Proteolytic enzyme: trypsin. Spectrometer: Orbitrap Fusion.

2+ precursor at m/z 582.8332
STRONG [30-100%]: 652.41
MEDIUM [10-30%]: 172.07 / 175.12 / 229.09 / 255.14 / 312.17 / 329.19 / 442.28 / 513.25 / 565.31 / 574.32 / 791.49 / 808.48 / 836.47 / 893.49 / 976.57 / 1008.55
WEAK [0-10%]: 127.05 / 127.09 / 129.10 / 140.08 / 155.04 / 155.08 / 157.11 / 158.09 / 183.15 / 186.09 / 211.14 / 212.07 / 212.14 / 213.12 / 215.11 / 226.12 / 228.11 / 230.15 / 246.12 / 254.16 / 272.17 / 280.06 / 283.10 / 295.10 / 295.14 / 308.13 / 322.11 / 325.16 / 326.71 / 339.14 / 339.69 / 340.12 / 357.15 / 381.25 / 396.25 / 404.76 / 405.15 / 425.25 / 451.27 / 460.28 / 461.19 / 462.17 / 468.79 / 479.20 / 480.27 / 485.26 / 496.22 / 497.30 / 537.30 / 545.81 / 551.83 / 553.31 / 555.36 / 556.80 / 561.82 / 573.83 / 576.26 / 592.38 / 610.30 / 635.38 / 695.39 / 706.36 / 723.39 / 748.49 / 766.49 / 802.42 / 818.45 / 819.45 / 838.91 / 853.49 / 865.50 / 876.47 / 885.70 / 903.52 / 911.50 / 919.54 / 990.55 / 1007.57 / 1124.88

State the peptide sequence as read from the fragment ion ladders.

The precursor m/z of 582.8332 at charge 2+ translates to a neutral mass of 1163.652 Da.

y series from the C-terminal end, starting value H2O + H+ (19.018):
y1 175.12: +156.10 = R
y2 272.17: +97.05 = P
y3 329.19: +57.02 = G
y4 442.28: +113.09 = L/I
y5 555.36: +113.08 = L/I
y6 652.41: +97.05 = P
Intact peptide (MH+) less the final y ion: 512.25 = an unassigned stretch

The b ladder begins at 1.007 (a proton) and is read from the N-terminus:
b2 172.07: +171.06 = a gap that could be G + N
b3 229.09: +57.02 = G
b4 357.15: +128.06 = Q
b5 513.25: +156.10 = R
b6 610.30: +97.05 = P
b7 723.39: +113.09 = L/I
b8 836.47: +113.08 = L/I
b9 893.49: +57.02 = G
b10 990.55: +97.06 = P
From the last b ion to the whole peptide (MH+ - H2O): 156.10 = R

These singly charged ions give only part of the sequence: (171.06 Da)GQRPLLGPR. L = Leu or Ile.

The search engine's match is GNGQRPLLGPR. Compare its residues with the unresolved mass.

171.06: GN, 171.064 by calculation
Peptide mass: 1163.652 Da (calculated).

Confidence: firm
Fragment assignments: y1 = 175.12, y2 = 272.17, y3 = 329.19, y4 = 442.28, y5 = 555.36, y6 = 652.41, y6^2 = 326.71, y7^2 = 404.76, y8^2 = 468.79, y9^2 = 497.30, b2 = 172.07, b3 = 229.09, b4 = 357.15, b5 = 513.25, b6 = 610.30, b7 = 723.39, b8 = 836.47, b9 = 893.49, b10 = 990.55, y1-H2O = 157.11, y1-NH3 = 158.09, y2-H2O = 254.16, y2-NH3 = 255.14, y3-NH3 = 312.17, y4-NH3 = 425.25, y6-NH3 = 635.38, y7-NH3 = 791.49, y7-NH3^2 = 396.25, y8-NH3 = 919.54, y8-NH3^2 = 460.28, y9-NH3 = 976.57, y10-NH3^2 = 545.81, b2-NH3 = 155.04, b3-NH3 = 212.07, b4-H2O = 339.14, b4-NH3 = 340.12, b5-NH3 = 496.22, b7-NH3 = 706.36, b8-NH3 = 819.45, b9-NH3 = 876.47, a5 = 485.26, a7 = 695.39, a8 = 808.48, a9 = 865.50, precursor-H2O^2 = 573.83, precursor-NH3^2 = 574.32, int. GP-CO = 127.09, int. GP = 155.08, int. PL-CO = 183.15, int. GQ = 186.09, int. PL = 211.14, int. PLLG = 381.25